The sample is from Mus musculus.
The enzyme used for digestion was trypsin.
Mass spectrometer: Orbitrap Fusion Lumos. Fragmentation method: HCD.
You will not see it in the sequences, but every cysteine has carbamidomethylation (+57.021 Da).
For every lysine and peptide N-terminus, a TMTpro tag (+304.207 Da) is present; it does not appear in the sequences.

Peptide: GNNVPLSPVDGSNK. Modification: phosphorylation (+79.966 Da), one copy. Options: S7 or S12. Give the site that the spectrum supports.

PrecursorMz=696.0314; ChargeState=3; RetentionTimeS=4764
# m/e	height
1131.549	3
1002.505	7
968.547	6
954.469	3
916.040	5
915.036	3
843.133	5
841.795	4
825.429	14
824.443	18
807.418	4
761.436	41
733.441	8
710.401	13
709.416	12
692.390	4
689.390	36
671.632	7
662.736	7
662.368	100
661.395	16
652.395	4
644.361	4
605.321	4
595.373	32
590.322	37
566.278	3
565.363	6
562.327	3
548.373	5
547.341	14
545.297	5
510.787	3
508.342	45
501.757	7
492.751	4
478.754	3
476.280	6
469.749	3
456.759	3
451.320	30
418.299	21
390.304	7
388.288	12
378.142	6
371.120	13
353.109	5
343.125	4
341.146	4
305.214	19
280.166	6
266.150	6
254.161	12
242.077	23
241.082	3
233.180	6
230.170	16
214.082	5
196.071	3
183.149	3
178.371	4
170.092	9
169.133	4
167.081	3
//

The assignment to S7 agrees with y3 at 652.395, y4 at 709.416 and y5 at 824.443, while the assignment to S12 does not. Site: S7. Peptide: GNNVPLS[Phospho]PVDGSNK.

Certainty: 0.99
Peaks accounted for:
590.322	b3
689.390	b4
451.320	y1
305.214	tag ion
824.443	y5
661.395	a4
709.416	y4
565.363	y2
476.280	b2
378.142	int PLS[Phospho]
968.547	b7-98
545.297	y8-98^2
652.395	y3
807.418	y5-17
692.390	y4-17
562.327	a3
510.787	y7^2